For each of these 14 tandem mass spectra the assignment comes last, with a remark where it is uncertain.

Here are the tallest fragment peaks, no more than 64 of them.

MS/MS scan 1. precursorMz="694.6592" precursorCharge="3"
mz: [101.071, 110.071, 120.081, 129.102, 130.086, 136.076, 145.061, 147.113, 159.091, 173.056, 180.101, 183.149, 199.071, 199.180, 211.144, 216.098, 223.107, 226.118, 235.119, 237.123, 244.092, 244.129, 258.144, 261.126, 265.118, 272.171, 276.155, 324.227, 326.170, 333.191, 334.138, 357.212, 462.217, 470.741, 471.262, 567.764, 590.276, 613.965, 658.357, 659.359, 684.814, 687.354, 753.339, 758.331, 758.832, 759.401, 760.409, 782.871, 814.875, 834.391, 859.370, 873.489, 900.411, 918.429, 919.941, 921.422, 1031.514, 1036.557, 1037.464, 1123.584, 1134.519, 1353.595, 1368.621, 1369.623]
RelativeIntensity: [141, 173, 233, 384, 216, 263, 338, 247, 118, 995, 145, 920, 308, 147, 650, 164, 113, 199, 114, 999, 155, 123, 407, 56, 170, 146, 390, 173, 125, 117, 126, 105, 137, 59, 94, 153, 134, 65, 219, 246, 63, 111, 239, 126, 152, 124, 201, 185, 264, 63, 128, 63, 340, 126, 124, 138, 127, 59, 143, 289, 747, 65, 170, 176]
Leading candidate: N(deam)GAPIIM(ox)SFPHFYQADEK
Estimated confidence: 0.95
Matched peaks: 147.113 = y1; 276.155 = y2; 462.217 = y4; 590.276 = y5; 753.339 = y6; 900.411 = y7; 1037.464 = y8; 1134.519 = y9; 567.764 = y9^2+; 1368.621 = y11; 684.814 = y11^2+; 758.331 = y12^2+; 814.875 = y13^2+; 919.941 = y15^2+; 173.056 = b2; 244.092 = b3; 129.102 = y1-H2O; 130.086 = y1-NH3; 258.144 = y2-H2O; 782.871 = y13-CH4SO^2+; 145.061 = a2; 216.098 = a3; 183.149 = int(PI-CO); 211.144 = int(PI); 226.118 = int(GAP); 235.119 = int(PH); 261.126 = int(IM(ox)); 324.227 = int(PII); 471.262 = int(PIIM(ox)); 101.071 = imm. Q; 110.071 = imm. H; 120.081 = imm. F; 136.076 = imm. Y; 758.832 = y12^2+ M+1; 1369.623 = y11 M+1

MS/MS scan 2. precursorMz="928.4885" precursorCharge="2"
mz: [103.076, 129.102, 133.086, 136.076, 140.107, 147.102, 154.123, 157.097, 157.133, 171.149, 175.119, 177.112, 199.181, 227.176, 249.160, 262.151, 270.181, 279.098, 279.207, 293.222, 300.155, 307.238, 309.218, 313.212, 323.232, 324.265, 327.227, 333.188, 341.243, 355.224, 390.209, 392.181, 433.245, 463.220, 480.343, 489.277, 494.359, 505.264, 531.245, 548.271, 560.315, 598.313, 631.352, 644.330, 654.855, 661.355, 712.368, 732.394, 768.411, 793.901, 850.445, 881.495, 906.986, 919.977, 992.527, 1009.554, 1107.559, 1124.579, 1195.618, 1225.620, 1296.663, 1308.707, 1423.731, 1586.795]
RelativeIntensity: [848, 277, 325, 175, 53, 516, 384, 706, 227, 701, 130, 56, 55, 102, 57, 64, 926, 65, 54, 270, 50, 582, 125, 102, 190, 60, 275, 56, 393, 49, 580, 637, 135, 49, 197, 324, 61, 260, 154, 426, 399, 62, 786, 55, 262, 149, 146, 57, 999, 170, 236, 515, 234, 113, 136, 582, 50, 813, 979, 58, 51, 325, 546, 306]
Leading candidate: (carb)-LLYDLADQLHAAVGASR
Estimated confidence: 0.90
Matched peaks: 175.119 = y1; 262.151 = y2; 333.188 = y3; 390.209 = y4; 489.277 = y5; 560.315 = y6; 631.352 = y7; 768.411 = y8; 881.495 = y9; 1009.554 = y10; 1124.579 = y11; 1195.618 = y12; 598.313 = y12^2+; 1308.707 = y13; 654.855 = y13^2+; 1423.731 = y14; 712.368 = y14^2+; 1586.795 = y15; 793.901 = y15^2+; 850.445 = y16^2+; 157.097 = b1; 270.181 = b2; 433.245 = b3; 548.271 = b4; 661.355 = b5; 732.394 = b6; 1225.620 = b10; 1296.663 = b11; 992.527 = y10-NH3; 1107.559 = y11-NH3; 129.102 = a1; 919.977 = parent-NH3^2+; 279.098 = int(YD); 300.155 = int(DLA); 392.181 = int(LYD); 463.220 = int(YDLA); 505.264 = int(LYDL); 136.076 = imm. Y

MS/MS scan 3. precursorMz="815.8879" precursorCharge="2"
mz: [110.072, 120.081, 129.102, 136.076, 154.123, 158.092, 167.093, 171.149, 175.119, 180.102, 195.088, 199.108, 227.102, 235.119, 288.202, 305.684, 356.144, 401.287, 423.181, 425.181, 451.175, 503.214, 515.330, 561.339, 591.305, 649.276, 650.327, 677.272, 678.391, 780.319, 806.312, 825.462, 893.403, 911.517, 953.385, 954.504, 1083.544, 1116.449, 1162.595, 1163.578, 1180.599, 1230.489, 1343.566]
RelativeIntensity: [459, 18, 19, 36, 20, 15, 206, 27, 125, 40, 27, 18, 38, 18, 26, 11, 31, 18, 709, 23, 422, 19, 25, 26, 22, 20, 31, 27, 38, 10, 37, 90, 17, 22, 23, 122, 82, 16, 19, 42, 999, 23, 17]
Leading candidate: C(pyrocam)LGHPEEFYNLLR
Estimated confidence: 0.70
Matched peaks: 175.119 = y1; 288.202 = y2; 401.287 = y3; 515.330 = y4; 678.391 = y5; 825.462 = y6; 954.504 = y7; 1083.544 = y8; 1180.599 = y9; 451.175 = b4; 677.272 = b6; 806.312 = b7; 953.385 = b8; 1116.449 = b9; 1230.489 = b10; 1343.566 = b11; 158.092 = y1-NH3; 1162.595 = y9-H2O; 1163.578 = y9-NH3; 650.327 = y10-H2O^2+; 423.181 = a4; 649.276 = a6; 167.093 = int(GH-CO); 195.088 = int(GH); 199.108 = int(PE-CO); 227.102 = int(PE); 235.119 = int(HP); 356.144 = int(PEE); 425.181 = int(FYN); 503.214 = int(PEEF); 780.319 = int(PEEFYN); 110.072 = imm. H; 120.081 = imm. F; 136.076 = imm. Y

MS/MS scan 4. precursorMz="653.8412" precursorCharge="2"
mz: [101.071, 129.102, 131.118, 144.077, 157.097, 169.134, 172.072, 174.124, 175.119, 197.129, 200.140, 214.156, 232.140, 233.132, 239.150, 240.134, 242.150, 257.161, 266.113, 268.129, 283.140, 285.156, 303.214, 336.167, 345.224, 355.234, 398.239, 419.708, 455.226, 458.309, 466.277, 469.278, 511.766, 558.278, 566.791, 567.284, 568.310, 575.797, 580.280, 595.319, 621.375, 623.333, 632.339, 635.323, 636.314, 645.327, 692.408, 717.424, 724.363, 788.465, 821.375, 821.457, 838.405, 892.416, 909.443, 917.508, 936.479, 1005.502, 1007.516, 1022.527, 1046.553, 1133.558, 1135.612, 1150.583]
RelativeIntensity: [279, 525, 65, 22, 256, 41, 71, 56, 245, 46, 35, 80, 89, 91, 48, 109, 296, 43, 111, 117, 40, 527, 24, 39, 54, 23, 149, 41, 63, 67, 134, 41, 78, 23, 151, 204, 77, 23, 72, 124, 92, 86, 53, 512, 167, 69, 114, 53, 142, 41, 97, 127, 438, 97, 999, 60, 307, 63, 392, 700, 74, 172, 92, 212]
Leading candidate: (carb)-IQLANEEYKR
Estimated confidence: 0.85
Matched peaks: 175.119 = y1; 303.214 = y2; 466.277 = y3; 595.319 = y4; 724.363 = y5; 838.405 = y6; 419.708 = y6^2+; 909.443 = y7; 455.226 = y7^2+; 1022.527 = y8; 511.766 = y8^2+; 1150.583 = y9; 575.797 = y9^2+; 157.097 = b1; 285.156 = b2; 398.239 = b3; 469.278 = b4; 566.791 = b9^2+; 821.375 = y6-NH3; 892.416 = y7-NH3; 1005.502 = y8-NH3; 1133.558 = y9-NH3; 567.284 = y9-NH3^2+; 268.129 = b2-NH3; 558.278 = b9-NH3^2+; 129.102 = a1; 257.161 = a2; 645.327 = parent-NH3^2+; 214.156 = int(QL-CO); 242.150 = int(QL); 101.071 = imm. Q

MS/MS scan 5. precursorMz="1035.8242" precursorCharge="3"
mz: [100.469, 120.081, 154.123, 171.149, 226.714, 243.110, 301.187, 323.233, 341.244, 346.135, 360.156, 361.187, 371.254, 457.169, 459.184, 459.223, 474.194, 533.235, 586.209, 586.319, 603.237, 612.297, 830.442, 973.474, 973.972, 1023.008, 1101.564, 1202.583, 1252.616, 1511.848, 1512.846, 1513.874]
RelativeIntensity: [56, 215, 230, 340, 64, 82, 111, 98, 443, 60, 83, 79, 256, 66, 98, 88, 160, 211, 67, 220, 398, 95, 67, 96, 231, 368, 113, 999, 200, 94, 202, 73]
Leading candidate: (carb)-TSNQEVPFDVPELWFGDDRPSLSPSSR
Estimated confidence: 0.35
Matched peaks: 830.442 = y8; 1101.564 = y10; 973.474 = y17^2+; 1023.008 = y18^2+; 1202.583 = y21^2+; 346.135 = b3; 474.194 = b4; 603.237 = b5; 457.169 = b4-NH3; 586.209 = b5-NH3; 243.110 = int(NQ); 360.156 = int(PFD); 459.184 = int(SNQE); 459.223 = int(VPFD); 120.081 = imm. F

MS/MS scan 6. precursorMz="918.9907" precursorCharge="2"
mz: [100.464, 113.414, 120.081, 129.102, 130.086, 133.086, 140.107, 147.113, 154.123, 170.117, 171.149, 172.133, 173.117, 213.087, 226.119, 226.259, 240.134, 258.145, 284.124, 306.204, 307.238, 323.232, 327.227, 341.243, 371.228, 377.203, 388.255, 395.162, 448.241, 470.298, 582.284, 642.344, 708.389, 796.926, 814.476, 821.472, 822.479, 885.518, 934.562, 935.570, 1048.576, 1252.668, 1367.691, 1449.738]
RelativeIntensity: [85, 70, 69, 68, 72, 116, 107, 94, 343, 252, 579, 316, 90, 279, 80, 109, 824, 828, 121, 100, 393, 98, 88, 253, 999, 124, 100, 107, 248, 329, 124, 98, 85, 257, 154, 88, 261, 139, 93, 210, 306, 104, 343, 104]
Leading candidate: (carb)-TLLVDGFYAAQQVLQK
Estimated confidence: 0.90
Matched peaks: 147.113 = y1; 388.255 = y3; 814.476 = y7; 885.518 = y8; 1048.576 = y9; 1252.668 = y11; 1367.691 = y12; 258.145 = b2; 371.228 = b3; 470.298 = b4; 642.344 = b6; 1449.738 = b13; 129.102 = y1-H2O; 130.086 = y1-NH3; 240.134 = b2-H2O; 120.081 = imm. F

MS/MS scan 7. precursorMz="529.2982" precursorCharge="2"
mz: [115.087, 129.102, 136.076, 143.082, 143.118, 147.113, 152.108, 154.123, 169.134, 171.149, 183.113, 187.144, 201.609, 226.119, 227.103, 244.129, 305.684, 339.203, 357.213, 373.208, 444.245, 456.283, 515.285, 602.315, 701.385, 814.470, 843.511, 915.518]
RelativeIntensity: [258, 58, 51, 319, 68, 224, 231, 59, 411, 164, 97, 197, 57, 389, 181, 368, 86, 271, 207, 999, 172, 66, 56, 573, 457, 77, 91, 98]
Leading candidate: (carb)-VTLVSAAPEK
Estimated confidence: 0.90
Matched peaks: 147.113 = y1; 373.208 = y3; 444.245 = y4; 515.285 = y5; 602.315 = y6; 701.385 = y7; 814.470 = y8; 915.518 = y9; 143.082 = b1; 244.129 = b2; 357.213 = b3; 456.283 = b4; 129.102 = y1-H2O; 226.119 = b2-H2O; 339.203 = b3-H2O; 115.087 = a1; 227.103 = int(PE)

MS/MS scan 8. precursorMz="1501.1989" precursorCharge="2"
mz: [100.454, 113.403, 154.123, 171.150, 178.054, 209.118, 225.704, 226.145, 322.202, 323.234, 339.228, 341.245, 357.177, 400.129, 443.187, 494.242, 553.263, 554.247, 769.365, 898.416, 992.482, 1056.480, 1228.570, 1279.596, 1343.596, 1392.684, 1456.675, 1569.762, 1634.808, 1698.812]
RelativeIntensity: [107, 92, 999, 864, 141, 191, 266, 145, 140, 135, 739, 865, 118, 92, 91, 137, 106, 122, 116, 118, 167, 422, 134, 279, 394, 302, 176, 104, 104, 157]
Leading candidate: QVEVDAQQC(cam)MLEILDTAGTEQFTAM(ox)R with an M+1 precursor
Estimated confidence: 0.90
Matched peaks: 494.242 = y4; 769.365 = y6; 1056.480 = y9; 1228.570 = y11; 1343.596 = y12; 1456.675 = y13; 1569.762 = y14; 1698.812 = y15; 357.177 = b3; 898.416 = b8; 992.482 = y9-CH4SO; 1279.596 = y12-CH4SO; 1392.684 = y13-CH4SO; 1634.808 = y15-CH4SO; 553.263 = b5-H2O; 554.247 = b5-NH3; 443.187 = int(DAQQ)

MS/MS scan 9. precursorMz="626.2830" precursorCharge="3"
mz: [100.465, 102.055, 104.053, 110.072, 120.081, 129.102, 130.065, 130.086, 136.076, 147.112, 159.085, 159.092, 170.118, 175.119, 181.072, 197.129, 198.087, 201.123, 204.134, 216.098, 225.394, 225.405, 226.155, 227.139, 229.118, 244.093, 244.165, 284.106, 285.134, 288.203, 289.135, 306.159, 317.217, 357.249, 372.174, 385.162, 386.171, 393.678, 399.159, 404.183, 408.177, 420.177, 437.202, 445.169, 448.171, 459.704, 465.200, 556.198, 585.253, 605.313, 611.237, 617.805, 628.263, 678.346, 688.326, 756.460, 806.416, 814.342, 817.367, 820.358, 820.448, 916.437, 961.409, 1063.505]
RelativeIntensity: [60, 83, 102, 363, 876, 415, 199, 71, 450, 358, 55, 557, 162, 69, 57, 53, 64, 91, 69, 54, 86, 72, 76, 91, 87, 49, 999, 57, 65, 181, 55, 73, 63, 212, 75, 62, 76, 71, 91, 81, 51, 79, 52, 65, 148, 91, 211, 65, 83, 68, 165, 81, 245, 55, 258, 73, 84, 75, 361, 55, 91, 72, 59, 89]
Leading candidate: (carb)-HFHYWFVESQNDPK
Estimated confidence: 0.75
Matched peaks: 147.112 = y1; 244.165 = y2; 688.326 = y6; 817.367 = y7; 916.437 = y8; 1063.505 = y9; 181.072 = b1; 465.200 = b3; 628.263 = b4; 814.342 = b5; 961.409 = b6; 129.102 = y1-H2O; 130.086 = y1-NH3; 226.155 = y2-H2O; 227.139 = y2-NH3; 437.202 = a3; 198.087 = int(SQ-H2O); 201.123 = int(VE-CO); 216.098 = int(SQ); 229.118 = int(VE); 285.134 = int(FH); 445.169 = int(SQND); 102.055 = imm. E; 110.072 = imm. H; 120.081 = imm. F; 136.076 = imm. Y; 159.092 = imm. W

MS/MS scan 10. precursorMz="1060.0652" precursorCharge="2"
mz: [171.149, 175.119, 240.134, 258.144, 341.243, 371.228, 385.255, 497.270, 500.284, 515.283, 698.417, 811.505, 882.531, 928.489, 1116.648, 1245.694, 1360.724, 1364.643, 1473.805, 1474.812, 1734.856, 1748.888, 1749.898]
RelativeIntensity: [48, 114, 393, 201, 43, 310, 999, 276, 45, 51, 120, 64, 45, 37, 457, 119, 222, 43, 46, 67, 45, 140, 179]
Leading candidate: (carb)-TLISGMIDEPHAIVVDPLR
Estimated confidence: 0.90
Matched peaks: 175.119 = y1; 385.255 = y3; 500.284 = y4; 698.417 = y6; 811.505 = y7; 882.531 = y8; 1116.648 = y10; 1245.694 = y11; 1360.724 = y12; 1473.805 = y13; 1748.888 = y16; 258.144 = b2; 371.228 = b3; 515.283 = b5; 1734.856 = b16; 240.134 = b2-H2O; 497.270 = b5-H2O; 1474.812 = y13 M+1; 1749.898 = y16 M+1

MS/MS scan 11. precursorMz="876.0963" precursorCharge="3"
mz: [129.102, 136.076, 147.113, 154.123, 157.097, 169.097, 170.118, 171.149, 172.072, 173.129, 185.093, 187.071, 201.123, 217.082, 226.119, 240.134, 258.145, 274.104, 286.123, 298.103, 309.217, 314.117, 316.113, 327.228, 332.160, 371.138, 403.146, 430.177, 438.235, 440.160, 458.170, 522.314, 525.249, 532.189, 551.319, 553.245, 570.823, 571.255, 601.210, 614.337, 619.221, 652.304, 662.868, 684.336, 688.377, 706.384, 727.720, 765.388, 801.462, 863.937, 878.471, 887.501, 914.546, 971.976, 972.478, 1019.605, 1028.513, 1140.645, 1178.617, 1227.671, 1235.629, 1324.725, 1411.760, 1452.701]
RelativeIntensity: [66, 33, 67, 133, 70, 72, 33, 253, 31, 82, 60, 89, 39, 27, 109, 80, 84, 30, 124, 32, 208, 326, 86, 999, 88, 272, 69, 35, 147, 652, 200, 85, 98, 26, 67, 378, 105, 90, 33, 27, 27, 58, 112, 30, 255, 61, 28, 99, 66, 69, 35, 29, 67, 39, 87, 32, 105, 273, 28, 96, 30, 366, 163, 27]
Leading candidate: C(pyrocam)AVGSILSEGEESPSPELIHLYQK
Estimated confidence: 0.70
Matched peaks: 147.113 = y1; 438.235 = y3; 551.319 = y4; 688.377 = y5; 801.462 = y6; 914.546 = y7; 1140.645 = y9; 570.823 = y9^2+; 1227.671 = y10; 614.337 = y10^2+; 1324.725 = y11; 662.868 = y11^2+; 1411.760 = y12; 706.384 = y12^2+; 863.937 = y15^2+; 971.976 = y17^2+; 1028.513 = y18^2+; 314.117 = b3; 371.138 = b4; 458.170 = b5; 571.255 = b6; 684.336 = b7; 129.102 = y1-H2O; 258.145 = y2-NH3; 440.160 = b5-H2O; 553.245 = b6-H2O; 286.123 = a3; 430.177 = a5; 157.097 = int(VG); 173.129 = int(SI-CO); 185.093 = int(SP); 187.071 = int(EG); 201.123 = int(SI); 217.082 = int(SE); 274.104 = int(SEG); 298.103 = int(EGE-H2O); 316.113 = int(EGE); 403.146 = int(SEGE); 136.076 = imm. Y; 972.478 = y17^2+ M+1

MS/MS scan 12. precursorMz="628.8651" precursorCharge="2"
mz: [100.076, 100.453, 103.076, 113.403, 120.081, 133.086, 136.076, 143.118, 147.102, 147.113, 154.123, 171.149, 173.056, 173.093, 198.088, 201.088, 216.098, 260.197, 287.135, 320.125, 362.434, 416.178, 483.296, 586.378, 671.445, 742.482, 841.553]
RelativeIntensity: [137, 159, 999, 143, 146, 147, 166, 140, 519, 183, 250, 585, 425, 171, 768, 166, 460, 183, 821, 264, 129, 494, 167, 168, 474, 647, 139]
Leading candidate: (carb)-TAAEVAGQLIIK
Estimated confidence: 0.90
Matched peaks: 147.113 = y1; 260.197 = y2; 671.445 = y6; 742.482 = y7; 841.553 = y8; 216.098 = b2; 287.135 = b3; 416.178 = b4; 198.088 = b2-H2O; 173.093 = int(AE-CO); 201.088 = int(AE)

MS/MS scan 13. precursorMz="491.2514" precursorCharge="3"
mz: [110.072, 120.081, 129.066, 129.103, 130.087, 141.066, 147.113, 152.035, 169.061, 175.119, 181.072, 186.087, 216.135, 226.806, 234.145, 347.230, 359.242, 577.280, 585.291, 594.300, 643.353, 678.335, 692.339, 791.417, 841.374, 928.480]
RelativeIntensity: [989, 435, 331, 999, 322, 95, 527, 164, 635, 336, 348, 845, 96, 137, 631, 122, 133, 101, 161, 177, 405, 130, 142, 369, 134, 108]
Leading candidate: GQVTGTHLTN(deam)DISK
Estimated confidence: 0.95
Matched peaks: 147.113 = y1; 234.145 = y2; 347.230 = y3; 577.280 = y5; 678.335 = y6; 791.417 = y7; 928.480 = y8; 594.300 = y11^2+; 186.087 = b2; 129.103 = y1-H2O; 130.087 = y1-NH3; 216.135 = y2-H2O; 585.291 = y11-H2O^2+; 169.061 = b2-NH3; 110.072 = imm. H

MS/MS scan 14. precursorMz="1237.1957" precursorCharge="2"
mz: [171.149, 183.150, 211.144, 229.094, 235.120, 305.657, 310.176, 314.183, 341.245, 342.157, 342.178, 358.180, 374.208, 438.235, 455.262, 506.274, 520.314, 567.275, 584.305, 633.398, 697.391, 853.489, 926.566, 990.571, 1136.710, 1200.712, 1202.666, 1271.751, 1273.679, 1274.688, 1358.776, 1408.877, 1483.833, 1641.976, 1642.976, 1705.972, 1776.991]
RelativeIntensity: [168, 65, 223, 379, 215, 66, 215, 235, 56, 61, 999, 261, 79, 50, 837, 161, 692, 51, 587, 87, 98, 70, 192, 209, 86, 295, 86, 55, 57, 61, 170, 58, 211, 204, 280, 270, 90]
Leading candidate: (carb)-ANLLEIAPHLSAPLPIM(ox)LPLYK
Estimated confidence: 0.85
Matched peaks: 310.176 = y2; 520.314 = y4; 633.398 = y5; 990.571 = y8; 1200.712 = y10; 1271.751 = y11; 1358.776 = y12; 1705.972 = y15; 853.489 = y15^2+; 229.094 = b2; 342.178 = b3; 455.262 = b4; 584.305 = b5; 697.391 = b6; 1202.666 = b11; 1273.679 = b12; 1483.833 = b14; 1136.710 = y10-CH4SO; 1641.976 = y15-CH4SO; 438.235 = b4-NH3; 567.275 = b5-NH3; 314.183 = a3; 183.150 = int(PL-CO); 211.144 = int(PL); 235.120 = int(PH); 358.180 = int(PIM(ox)); 374.208 = int(IM(ox)L); 506.274 = int(PHLSA); 1274.688 = b12 M+1; 1642.976 = y15-CH4SO M+1

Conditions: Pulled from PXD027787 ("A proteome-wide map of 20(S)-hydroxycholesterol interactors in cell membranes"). Taxonomy: Mus musculus. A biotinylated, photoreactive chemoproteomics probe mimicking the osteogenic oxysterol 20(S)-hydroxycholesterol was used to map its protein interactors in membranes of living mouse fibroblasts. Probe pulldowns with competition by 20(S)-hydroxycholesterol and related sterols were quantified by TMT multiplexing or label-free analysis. Sample conditions: strain: NIH3T3; material: cell lysate; extract: biotinylated 20(S)-hydroxycholesterol probe pulldown. The proteins were cleaved with trypsin. The technique used to fragment the peptides was HCD.